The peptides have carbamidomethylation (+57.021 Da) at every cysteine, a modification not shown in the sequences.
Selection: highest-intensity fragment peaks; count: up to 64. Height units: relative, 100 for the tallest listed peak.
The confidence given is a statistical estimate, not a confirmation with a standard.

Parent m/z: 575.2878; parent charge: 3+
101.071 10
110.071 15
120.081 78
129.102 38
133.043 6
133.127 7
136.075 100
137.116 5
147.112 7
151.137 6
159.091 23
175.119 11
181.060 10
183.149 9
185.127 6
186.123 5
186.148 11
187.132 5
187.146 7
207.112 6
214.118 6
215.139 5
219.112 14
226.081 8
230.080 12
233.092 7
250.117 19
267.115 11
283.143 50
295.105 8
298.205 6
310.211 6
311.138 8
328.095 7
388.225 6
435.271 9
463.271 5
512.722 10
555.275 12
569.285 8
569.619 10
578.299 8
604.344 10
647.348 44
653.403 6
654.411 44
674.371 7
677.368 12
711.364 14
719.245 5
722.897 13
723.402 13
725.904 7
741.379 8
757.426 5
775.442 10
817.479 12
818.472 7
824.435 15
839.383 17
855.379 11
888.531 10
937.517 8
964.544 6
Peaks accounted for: a1 101.071, F immonium 120.081, C(cam) immonium 133.043, Y immonium 136.075, y1 175.119, b2-NH3 226.081, y6++ 388.225, y3 435.271, parent-H2O+++ 569.285, parent-NH3+++ 569.619, y10++ 604.344, y5 647.348, y13++ 741.379, y6-H2O 757.426, y6 775.442, y7 888.531
Suggested sequence: QNGGCGYVLKPDFLR [99%]
Modified residues: only the fixed ones
Formula: C76H118N22O22S
Intensity explained: 38%
Backbone bonds with an ion: 7 of 14
Taxon: Homo sapiens
Order not fixed by the main ion series: Q1-N2, G3-C5, G6-V8, P11-D12, F13-L14

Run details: Organism of origin: Homo sapiens. Sample conditions: material: cultured cells; method: SILAC triplex (light, medium, heavy), Q Exactive HCD DDA; mixed cell types: embryonic stem cells, embryonic stem cell-derived MSC, bone marrow-derived MSC; extract: cytosolic protein fraction; fraction: 11. The digest was prepared with trypsin. Tandem mass spectra were obtained by HCD.